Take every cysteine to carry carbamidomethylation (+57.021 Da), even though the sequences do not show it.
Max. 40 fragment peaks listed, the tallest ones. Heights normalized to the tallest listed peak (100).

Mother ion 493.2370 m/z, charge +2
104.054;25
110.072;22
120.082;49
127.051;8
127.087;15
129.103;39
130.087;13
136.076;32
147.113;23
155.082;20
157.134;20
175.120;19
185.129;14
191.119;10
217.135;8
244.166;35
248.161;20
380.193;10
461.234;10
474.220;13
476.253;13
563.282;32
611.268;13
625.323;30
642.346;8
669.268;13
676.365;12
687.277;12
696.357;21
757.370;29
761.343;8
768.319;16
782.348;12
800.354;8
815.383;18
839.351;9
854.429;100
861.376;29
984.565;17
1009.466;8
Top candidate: MPDDSPVPK
Match probability: 99%
Next best: -
Calculated monoisotopic mass: 984.4586 Da; Mass error: +0.8 ppm; Bond coverage: 5 of 8; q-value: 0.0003; Measured neutral mass: 984.459 Da; Residues the ladder does not order: D4-V7
Peaks accounted for:
147.11 y_1
244.17 y_2
642.35 y_6
757.37 y_7
854.43 y_8
129.10 y_1-18
130.09 y_1-17
625.32 y_6-17
611.27 internal-PDDSPV
104.05 M immonium

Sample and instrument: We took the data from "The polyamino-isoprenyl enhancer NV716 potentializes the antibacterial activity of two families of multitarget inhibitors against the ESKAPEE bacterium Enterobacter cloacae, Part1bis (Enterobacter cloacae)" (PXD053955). organism=Enterobacter cloacae. The sample: strain: ATCC 23355; material: cell lysate; extract: streptavidin enrichment of click-labelled proteins. Peptides were produced with trypsin as the protease. The spectra were recorded on Q Exactive Plus. Fragment peaks have been charge-reduced to 1+ wherever their charge could be determined.